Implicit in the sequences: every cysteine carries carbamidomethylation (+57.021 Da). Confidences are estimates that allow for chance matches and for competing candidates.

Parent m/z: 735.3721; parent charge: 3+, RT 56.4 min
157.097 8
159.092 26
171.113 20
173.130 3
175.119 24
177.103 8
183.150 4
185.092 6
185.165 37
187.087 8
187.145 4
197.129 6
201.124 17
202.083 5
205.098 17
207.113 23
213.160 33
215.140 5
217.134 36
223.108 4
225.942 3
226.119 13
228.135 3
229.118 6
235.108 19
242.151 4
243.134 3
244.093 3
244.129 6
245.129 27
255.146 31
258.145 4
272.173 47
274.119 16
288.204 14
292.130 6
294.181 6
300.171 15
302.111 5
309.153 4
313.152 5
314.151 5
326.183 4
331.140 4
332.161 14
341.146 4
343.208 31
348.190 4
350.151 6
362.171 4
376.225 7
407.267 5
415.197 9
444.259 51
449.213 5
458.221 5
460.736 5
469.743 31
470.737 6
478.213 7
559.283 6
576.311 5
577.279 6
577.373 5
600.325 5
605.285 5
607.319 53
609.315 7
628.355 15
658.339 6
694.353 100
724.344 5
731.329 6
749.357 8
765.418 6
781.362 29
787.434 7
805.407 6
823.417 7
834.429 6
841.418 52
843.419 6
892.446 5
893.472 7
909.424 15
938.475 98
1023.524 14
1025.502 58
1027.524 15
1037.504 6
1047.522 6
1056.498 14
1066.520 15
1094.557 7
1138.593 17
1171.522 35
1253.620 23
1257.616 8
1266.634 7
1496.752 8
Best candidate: LGFGSFVDKDISPFSYTAPR
Confidence: very high
PTMs: none
Formula: C103H150N24O30
Monoisotopic mass: 2203.0950 Da
Error: -0.2 ppm
Share of listed intensity explained: 64%
Cleavages seen: 14 of 19
Measured neutral mass: 2203.094 Da
Stretches of unproven order: L1-G2, F3-F6, D8-K9
Peak identities: 694.35 [y6] | 938.48 [y8] | 1025.50 [y9] | 607.32 [y5] | 841.42 [y7] | 444.26 [y4] | 272.17 [y2] | 217.13 [internal-PF-CO] | 255.15 [y2-NH3] | 469.74 [y8^2+] | 343.21 [y3] | 245.13 [internal-PF] | 175.12 [y1] | 1253.62 [y11] | 207.11 [internal-SF-CO] | 171.11 [b2] | 235.11 [internal-SF] | 201.12 [internal-IS] | 1138.59 [y10] | 205.10 [internal-GF] | 274.12 [internal-FGS-H2O] | 300.17 [b3-H2O] | 1066.52 [b10] | 332.16 [internal-SPF] | 177.10 [internal-GF-CO] | 157.10 [internal-SP-CO] | 1496.75 [y13] | 609.32 [b6] | 1266.63 [b12] | 823.42 [y7-H2O] | 244.13 [internal-DK] | 1037.50 [y19-NH3^2+] | 185.09 [internal-SP] | 229.12 [internal-DI] | 292.13 [internal-FGS] | 460.74 [y8-H2O^2+] | 314.15 [internal-SPF-H2O] | 326.18 [y3-NH3] | 362.17 [internal-FVD] | 173.13 [internal-IS-CO]

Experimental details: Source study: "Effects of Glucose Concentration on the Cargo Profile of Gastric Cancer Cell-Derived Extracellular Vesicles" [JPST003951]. Species of origin: Mus musculus. Experimental condition: strain: GAN-KP gastric cancer cells; material: extracellular vesicles from conditioned medium. Proteolysis: trypsin. Recorded on Q Exactive.